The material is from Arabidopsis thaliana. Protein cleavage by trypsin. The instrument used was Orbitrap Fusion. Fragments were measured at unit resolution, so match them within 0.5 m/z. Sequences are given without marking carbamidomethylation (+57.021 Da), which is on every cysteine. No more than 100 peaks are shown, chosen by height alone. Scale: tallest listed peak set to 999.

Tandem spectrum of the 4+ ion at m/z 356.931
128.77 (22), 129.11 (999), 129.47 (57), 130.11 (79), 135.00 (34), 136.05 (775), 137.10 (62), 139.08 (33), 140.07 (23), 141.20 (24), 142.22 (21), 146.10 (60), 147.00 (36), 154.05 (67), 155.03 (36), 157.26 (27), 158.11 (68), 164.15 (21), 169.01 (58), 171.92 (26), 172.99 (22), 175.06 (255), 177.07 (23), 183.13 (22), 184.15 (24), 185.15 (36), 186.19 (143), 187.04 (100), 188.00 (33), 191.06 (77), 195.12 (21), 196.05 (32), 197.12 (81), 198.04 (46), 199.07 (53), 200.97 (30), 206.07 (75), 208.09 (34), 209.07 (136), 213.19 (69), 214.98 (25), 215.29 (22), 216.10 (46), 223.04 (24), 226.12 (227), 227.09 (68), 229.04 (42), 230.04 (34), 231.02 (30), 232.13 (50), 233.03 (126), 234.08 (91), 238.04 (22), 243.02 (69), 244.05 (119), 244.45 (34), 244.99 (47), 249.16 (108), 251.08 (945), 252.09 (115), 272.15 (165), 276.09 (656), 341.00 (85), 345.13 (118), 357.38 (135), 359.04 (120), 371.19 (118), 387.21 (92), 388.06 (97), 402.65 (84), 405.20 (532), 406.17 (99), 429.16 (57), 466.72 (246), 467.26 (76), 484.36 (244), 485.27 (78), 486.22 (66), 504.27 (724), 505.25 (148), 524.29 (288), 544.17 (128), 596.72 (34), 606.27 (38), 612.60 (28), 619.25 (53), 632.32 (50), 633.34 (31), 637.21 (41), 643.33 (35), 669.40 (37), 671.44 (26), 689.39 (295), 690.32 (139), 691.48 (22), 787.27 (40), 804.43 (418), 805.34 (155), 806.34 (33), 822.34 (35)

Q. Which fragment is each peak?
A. Imm-Y 136.05; y4 504.27; y2 276.09; y3 405.20; y7 804.43; y6 689.39; y9²⁺ 524.29; y1 175.06; y8²⁺ 466.72; y7 iso1 805.34; y4 iso1 505.25; y6 iso1 690.32; y6²⁺ 345.13; y3 iso1 406.17; y3-H2O 387.21; b9³⁺ 341.00; y7²⁺ 402.65; b2-H2O 197.12; y5 632.32

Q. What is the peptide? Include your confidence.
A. VDYDKDGKVETR
Confidence: 0.99

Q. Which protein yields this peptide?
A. Jacalin-related lectin 20 (JAL20, O80998), residues 186 to 197 (not unique: other genes encoding it, 4).

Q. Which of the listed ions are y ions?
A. y1, y2, y3, y4, y5, y6, y7, y8 and y9.